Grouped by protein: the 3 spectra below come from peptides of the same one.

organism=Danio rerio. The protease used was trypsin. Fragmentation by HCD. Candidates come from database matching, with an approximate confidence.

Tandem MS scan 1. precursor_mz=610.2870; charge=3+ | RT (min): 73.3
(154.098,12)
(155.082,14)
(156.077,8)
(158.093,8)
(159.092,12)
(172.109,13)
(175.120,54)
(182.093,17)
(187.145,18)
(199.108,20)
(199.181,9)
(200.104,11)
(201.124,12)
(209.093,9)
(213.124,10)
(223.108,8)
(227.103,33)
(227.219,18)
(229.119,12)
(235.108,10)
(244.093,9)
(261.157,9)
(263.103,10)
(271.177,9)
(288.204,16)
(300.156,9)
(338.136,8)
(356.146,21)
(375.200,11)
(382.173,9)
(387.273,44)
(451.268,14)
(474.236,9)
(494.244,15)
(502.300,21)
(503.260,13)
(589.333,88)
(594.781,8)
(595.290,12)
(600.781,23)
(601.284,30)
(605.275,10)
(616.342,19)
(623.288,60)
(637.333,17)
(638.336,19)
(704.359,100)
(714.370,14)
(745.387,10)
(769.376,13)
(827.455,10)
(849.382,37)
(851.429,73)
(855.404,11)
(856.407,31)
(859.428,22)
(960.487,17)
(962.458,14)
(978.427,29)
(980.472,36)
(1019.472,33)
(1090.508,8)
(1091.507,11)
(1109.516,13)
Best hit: KYAMEPEEFDSDVLR [99%]
Ions assigned:
(154.098,12) <?>
(155.082,14) <?>
(156.077,8) <?>
(158.093,8) <y1-NH3+>
(159.092,12) <?>
(172.109,13) <?>
(175.120,54) <y1+>
(182.093,17) <?>
(187.145,18) <?>
(199.108,20) <internal EP-CO>
(199.181,9) <?>
(200.104,11) <?>
(201.124,12) <?>
(209.093,9) <internal EP-H2O>
(213.124,10) <?>
(223.108,8) <?>
(227.103,33) <internal EP>
(227.219,18) <?>
(229.119,12) <?>
(235.108,10) <internal YA>
(244.093,9) <?>
(261.157,9) <?>
(263.103,10) <internal FD>
(271.177,9) <y2-NH3+>
(288.204,16) <y2+>
(300.156,9) <?>
(338.136,8) <internal EPE-H2O>
(356.146,21) <internal EPE>
(375.200,11) <?>
(382.173,9) <?>
(387.273,44) <y3+>
(451.268,14) <?>
(474.236,9) <?>
(494.244,15) <b4+>
(502.300,21) <y4+>
(503.260,13) <?>
(589.333,88) <y5+>
(594.781,8) <y10-H2O++>
(595.290,12) <a5+>
(600.781,23) <?>
(601.284,30) <?>
(605.275,10) <b5-H2O+>
(616.342,19) <?>
(623.288,60) <b5+>
(637.333,17) <?>
(638.336,19) <?>
(704.359,100) <y6+>
(714.370,14) <?>
(745.387,10) <?>
(769.376,13) <?>
(827.455,10) <?>
(849.382,37) <b7+>
(851.429,73) <y7+>
(855.404,11) <?>
(856.407,31) <?>
(859.428,22) <?>
(960.487,17) <?>
(962.458,14) <y8-H2O+>
(978.427,29) <b8+>
(980.472,36) <y8+>
(1019.472,33) <?>
(1090.508,8) <?>
(1091.507,11) <y9-H2O+>
(1109.516,13) <y9+>
Probably mixed in: SAQQVDQLTNELQAER, charge 3, m/z 610.64; its peaks: y3+ at 375.200, y4+ at 503.260, y5+ at 616.342, y6+ at 745.387, y7+ at 859.428

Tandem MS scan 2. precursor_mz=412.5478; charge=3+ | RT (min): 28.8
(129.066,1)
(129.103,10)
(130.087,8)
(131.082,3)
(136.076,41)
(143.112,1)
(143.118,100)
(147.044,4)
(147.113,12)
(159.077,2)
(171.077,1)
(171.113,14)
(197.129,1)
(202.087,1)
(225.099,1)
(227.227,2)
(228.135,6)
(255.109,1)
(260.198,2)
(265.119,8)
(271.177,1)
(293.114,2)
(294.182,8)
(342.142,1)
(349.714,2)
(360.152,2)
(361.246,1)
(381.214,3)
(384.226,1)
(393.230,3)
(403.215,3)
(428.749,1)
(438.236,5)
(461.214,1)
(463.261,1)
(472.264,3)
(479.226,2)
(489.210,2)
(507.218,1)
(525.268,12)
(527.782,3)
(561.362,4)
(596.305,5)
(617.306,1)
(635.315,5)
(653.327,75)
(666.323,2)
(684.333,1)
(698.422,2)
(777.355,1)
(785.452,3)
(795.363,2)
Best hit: YESASHSLTIK [99%]
Ions assigned:
(129.066,1) <?>
(129.103,10) <y1-H2O+>
(130.087,8) <y1-NH3+>
(131.082,3) <?>
(136.076,41) <imm Y>
(143.112,1) <?>
(143.118,100) <?>
(147.044,4) <?>
(147.113,12) <y1+>
(159.077,2) <?>
(171.077,1) <?>
(171.113,14) <?>
(197.129,1) <?>
(202.087,1) <?>
(225.099,1) <?>
(227.227,2) <?>
(228.135,6) <?>
(255.109,1) <?>
(260.198,2) <y2+>
(265.119,8) <a2+>
(271.177,1) <?>
(293.114,2) <b2+>
(294.182,8) <?>
(342.142,1) <?>
(349.714,2) <y6++>
(360.152,2) <?>
(361.246,1) <y3+>
(381.214,3) <?>
(384.226,1) <y7-H2O++>
(393.230,3) <y7++>
(403.215,3) <?>
(428.749,1) <y8++>
(438.236,5) <?>
(461.214,1) <?>
(463.261,1) <y9-H2O++>
(472.264,3) <y9++>
(479.226,2) <?>
(489.210,2) <?>
(507.218,1) <?>
(525.268,12) <?>
(527.782,3) <y10-H2O++>
(561.362,4) <y5+>
(596.305,5) <?>
(617.306,1) <?>
(635.315,5) <?>
(653.327,75) <?>
(666.323,2) <?>
(684.333,1) <?>
(698.422,2) <y6+>
(777.355,1) <?>
(785.452,3) <y7+>
(795.363,2) <?>
Probably mixed in: GIGASGSFK, charge 2, m/z 412.22; its peaks: b2+ at 171.113, b3+ at 228.135, y2+ at 294.182, y3+ at 381.214, y4+ at 438.236, y5+ at 525.268, y6+ at 596.305, y7+ at 653.327

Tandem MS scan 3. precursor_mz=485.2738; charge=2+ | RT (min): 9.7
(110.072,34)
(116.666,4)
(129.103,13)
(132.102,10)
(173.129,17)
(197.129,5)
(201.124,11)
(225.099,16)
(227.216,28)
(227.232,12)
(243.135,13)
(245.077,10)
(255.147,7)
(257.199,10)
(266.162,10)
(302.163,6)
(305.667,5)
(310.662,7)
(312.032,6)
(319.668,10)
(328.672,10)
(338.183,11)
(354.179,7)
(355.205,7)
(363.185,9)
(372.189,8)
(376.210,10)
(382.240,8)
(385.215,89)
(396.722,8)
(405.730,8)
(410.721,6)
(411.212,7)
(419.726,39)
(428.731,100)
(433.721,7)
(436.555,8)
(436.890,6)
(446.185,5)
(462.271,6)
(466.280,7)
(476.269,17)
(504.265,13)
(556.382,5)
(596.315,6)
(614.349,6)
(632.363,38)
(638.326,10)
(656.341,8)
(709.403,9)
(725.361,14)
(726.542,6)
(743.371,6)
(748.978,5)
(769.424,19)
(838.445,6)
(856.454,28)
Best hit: LSHKKDEL [99%]
Ions assigned:
(110.072,34) <imm H>
(116.666,4) <?>
(129.103,13) <?>
(132.102,10) <y1+>
(173.129,17) <a2+>
(197.129,5) <?>
(201.124,11) <b2+>
(225.099,16) <internal SH>
(227.216,28) <?>
(227.232,12) <?>
(243.135,13) <y2-H2O+>
(245.077,10) <internal DE>
(255.147,7) <?>
(257.199,10) <internal KK>
(266.162,10) <internal HK>
(302.163,6) <?>
(305.667,5) <?>
(310.662,7) <?>
(312.032,6) <?>
(319.668,10) <?>
(328.672,10) <?>
(338.183,11) <b3+>
(354.179,7) <?>
(355.205,7) <b6++>
(363.185,9) <?>
(372.189,8) <?>
(376.210,10) <y6-H2O++>
(382.240,8) <?>
(385.215,89) <y6++>
(396.722,8) <?>
(405.730,8) <?>
(410.721,6) <b7-H2O++>
(411.212,7) <b7-NH3++>
(419.726,39) <b7++>
(428.731,100) <y7++>
(433.721,7) <?>
(436.555,8) <?>
(436.890,6) <?>
(446.185,5) <?>
(462.271,6) <?>
(466.280,7) <b4+>
(476.269,17) <precursor-H2O++>
(504.265,13) <y4+>
(556.382,5) <?>
(596.315,6) <?>
(614.349,6) <y5-H2O+>
(632.363,38) <y5+>
(638.326,10) <?>
(656.341,8) <?>
(709.403,9) <b6+>
(725.361,14) <?>
(726.542,6) <?>
(743.371,6) <?>
(748.978,5) <?>
(769.424,19) <y6+>
(838.445,6) <b7+>
(856.454,28) <y7+>

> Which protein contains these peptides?
Protein disulfide-isomerase A4 (pdia4, Q1ECX9).

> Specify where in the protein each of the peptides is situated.
YESASHSLTIK (364-374), KYAMEPEEFDSDVLR (482-496), LSHKKDEL (635-642).

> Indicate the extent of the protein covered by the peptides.
5% of the protein: 34 of 642 residues.